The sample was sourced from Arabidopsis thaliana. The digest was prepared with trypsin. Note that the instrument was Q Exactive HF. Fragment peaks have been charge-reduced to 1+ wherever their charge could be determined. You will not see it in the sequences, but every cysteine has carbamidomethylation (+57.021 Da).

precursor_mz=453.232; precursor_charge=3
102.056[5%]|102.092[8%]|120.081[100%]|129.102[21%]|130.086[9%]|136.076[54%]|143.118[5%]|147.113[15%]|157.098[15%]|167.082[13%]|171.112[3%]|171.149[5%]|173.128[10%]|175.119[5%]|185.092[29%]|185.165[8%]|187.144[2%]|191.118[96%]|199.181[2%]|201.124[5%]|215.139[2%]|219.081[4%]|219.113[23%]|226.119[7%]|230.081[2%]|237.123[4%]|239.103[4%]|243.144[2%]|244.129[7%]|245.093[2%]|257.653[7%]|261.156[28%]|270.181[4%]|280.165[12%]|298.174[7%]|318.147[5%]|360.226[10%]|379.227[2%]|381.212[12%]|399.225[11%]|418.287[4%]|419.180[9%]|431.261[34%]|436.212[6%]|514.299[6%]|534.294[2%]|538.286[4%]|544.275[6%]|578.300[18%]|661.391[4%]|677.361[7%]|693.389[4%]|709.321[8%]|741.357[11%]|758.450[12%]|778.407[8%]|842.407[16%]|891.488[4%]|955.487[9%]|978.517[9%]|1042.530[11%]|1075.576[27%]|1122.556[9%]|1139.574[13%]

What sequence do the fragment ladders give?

The precursor at m/z 453.232 with charge 3+ has a neutral mass of 1356.674 Da.

Stepping through the y ions from the C-terminus, beginning from water plus a proton (19.018):
y1 147.113: +128.095 = K
y2 261.156: +114.043 = N
y3 360.226: +99.070 = V
y4 431.261: +71.035 = A
y5 578.300: +147.039 = M(+15.99)
y6 741.357: +163.057 = Y
y7 842.407: +101.050 = T
y8 955.487: +113.080 = L/I
y9 1042.530: +87.043 = S
y10 1139.574: +97.044 = P
From: last y ion; to: whole peptide (MH+); difference: 218.11 = a gap (could be A + F, in either order)

Reading, N- to C-terminus: <218.11>PSLTYM(ox)AVNK (unresolved stretches are given as masses). Mass does not tell L from I, so L stands for either.

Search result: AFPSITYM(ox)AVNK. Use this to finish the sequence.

218.11 = AF (calculated 218.106)
Whole peptide: calculated 1356.675 Da, measured 1356.674.

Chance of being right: 0.99
Peak annotations: F immonium 120.081, y1-H2O 129.102, y1-NH3 130.086, Y immonium 136.076, AV-CO internal 143.118, y1 147.113, PS-CO internal 157.098, PS-H2O internal 167.082, AV internal 171.112, SI-CO internal 173.128, PS internal 185.092, IT-CO internal 187.144, a2 191.118, SI internal 201.124, IT internal 215.139, M(ox)A internal 219.081, b2 219.113, y2-H2O 243.144, y2-NH3 244.129, y2 261.156, PSI-H2O internal 280.165, PSI internal 298.174, M(ox)AV internal 318.147, y3 360.226, PSIT internal 399.225, y4 431.261, y5-CH4SO 514.299, y5 578.300, y6-CH4SO 677.361, PSITYM(ox) internal 709.321, y6 741.357, y7-CH4SO 778.407, y7 842.407, y8-CH4SO 891.488, y8 955.487, y9 1042.530, y10-CH4SO 1075.576, y10-NH3 1122.556, y10 1139.574